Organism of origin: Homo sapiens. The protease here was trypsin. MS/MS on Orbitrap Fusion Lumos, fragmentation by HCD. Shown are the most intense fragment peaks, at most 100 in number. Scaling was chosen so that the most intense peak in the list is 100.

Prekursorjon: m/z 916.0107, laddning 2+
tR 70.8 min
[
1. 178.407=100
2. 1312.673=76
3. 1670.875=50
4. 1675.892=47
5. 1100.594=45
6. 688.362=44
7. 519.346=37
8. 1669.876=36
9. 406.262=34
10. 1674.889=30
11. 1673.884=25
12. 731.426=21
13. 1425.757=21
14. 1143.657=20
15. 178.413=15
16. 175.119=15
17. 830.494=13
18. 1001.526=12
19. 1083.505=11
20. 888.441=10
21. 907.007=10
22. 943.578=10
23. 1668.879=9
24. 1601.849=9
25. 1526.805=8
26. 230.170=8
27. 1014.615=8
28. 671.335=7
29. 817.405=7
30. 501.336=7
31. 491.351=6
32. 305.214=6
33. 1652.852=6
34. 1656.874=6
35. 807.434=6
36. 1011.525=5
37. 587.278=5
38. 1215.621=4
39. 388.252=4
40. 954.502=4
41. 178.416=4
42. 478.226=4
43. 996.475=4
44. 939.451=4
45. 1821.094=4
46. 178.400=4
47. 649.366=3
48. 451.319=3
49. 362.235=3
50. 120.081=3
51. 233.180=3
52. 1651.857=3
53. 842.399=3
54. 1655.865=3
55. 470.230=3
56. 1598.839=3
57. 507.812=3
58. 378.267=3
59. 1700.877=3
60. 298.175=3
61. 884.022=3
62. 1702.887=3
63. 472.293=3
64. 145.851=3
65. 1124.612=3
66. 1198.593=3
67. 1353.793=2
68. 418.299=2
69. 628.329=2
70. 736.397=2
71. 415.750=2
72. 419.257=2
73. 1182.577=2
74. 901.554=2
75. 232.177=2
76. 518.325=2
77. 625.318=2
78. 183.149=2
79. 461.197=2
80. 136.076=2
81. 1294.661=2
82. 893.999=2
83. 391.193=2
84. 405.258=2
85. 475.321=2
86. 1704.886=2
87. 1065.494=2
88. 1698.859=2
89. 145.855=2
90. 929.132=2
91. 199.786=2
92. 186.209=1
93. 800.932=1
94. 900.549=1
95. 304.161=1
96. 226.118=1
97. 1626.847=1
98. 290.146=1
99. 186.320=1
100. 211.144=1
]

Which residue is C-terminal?
R, that is, arginine.

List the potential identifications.
1) [TMTpro]-TLPDVLAEPLSSER (secure, 99%)

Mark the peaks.
175.119 = y1; 304.161 = y2; 391.193 = y3; 478.226 = y4; 688.362 = y6; 817.405 = y7; 888.441 = y8; 1001.526 = y9; 1100.594 = y10; 1215.621 = y11; 1312.673 = y12; 1425.757 = y13; 406.262 = b1; 519.346 = b2; 731.426 = b4; 830.494 = b5; 943.578 = b6; 1014.615 = b7; 1143.657 = b8; 1353.793 = b10; 461.197 = y4-NH3; 671.335 = y6-NH3; 1198.593 = y11-NH3; 1294.661 = y12-H2O; 501.336 = b2-H2O; 378.267 = a1; 491.351 = a2; 907.007 = precursor-H2O^2+; 183.149 = internal LP-CO; 211.144 = internal LP; 298.175 = internal PLS; 625.318 = internal PDVLAE; 305.214 = intact tag

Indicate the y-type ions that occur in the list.
y1, y2, y3, y4, y6, y7, y8, y9, y10, y11, y12 and y13.

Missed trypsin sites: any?
None were missed.

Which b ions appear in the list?
b1, b2, b4, b5, b6, b7, b8 and b10.

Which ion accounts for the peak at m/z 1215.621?
Peak at m/z 1215.621, assigned y11: the last 11 residues (DVLAEPLSSER), charge 1+.